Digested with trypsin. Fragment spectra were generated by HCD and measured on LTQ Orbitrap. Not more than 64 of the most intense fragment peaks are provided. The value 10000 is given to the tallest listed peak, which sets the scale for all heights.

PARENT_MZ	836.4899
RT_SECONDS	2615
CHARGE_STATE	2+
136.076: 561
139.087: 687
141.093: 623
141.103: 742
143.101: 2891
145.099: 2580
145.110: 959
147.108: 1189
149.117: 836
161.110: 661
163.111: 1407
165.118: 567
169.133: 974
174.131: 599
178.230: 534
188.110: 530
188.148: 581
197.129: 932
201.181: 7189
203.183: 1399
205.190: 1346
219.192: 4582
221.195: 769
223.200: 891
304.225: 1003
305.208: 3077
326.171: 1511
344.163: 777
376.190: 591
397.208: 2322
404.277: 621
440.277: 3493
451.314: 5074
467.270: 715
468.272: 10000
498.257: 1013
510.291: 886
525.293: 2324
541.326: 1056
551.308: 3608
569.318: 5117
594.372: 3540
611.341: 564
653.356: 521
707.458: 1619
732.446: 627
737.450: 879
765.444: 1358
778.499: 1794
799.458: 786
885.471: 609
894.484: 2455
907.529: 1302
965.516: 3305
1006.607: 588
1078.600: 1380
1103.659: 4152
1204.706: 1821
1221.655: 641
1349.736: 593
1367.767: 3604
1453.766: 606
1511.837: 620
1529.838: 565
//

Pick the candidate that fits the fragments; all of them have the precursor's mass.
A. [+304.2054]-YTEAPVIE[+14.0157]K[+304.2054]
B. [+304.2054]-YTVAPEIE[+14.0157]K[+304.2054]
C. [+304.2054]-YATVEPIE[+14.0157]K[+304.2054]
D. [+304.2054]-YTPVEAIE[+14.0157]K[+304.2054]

Answer D: [+304.2054]-YTPVEAIE[+14.0157]K[+304.2054].

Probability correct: 0.90
Fragment assignments: 468.272 -> b1 | 569.318 -> b2 | 451.314 -> y1 | 1103.659 -> y7 | 551.308 -> b2-H2O | 594.372 -> y2 | 440.277 -> a1 | 965.516 -> b6 | 305.208 -> intact tag | 894.484 -> b5 | 397.208 -> int. PVEA | 1204.706 -> y8 | 778.499 -> y4 | 707.458 -> y3 | 326.171 -> int. PVE | 1078.600 -> b7 | 765.444 -> b4 | 907.529 -> y5 | 541.326 -> a2 | 169.133 -> int. PV-CO | 197.129 -> int. PV | 510.291 -> int. PVEAI | 1221.655 -> b8 | 1006.607 -> y6 | 136.076 -> immonium Y